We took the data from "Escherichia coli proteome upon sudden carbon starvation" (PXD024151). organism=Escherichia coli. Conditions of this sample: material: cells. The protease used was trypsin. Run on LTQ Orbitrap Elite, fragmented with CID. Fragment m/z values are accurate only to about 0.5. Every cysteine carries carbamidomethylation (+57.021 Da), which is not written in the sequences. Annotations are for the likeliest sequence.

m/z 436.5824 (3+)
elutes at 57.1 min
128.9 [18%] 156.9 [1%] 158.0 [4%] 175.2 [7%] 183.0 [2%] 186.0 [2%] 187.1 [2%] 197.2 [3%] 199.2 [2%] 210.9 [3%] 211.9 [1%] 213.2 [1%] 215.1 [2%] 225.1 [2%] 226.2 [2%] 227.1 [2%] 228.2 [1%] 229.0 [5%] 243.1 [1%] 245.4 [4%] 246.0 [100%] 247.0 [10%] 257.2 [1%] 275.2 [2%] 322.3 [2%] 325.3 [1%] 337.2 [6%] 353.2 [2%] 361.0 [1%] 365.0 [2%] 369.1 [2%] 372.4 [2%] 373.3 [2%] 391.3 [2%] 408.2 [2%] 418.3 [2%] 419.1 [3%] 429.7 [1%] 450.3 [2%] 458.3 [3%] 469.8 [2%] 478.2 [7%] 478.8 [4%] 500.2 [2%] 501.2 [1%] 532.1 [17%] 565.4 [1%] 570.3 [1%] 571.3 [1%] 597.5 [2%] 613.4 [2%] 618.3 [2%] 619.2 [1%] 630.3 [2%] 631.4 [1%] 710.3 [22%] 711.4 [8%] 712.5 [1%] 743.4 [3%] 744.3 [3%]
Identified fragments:
- y(2), 246.0
- b(9)++, 532.1
- y(8)++, 478.2
- y(1), 175.2
- a(2), 197.2
- y(4), 458.3
- b(2), 225.1
- b(4), 450.3
Peptide call: Q[Ammonia-loss]IKPLMRPDAR (0.70)
Precursor neutral mass: 1306.725 Da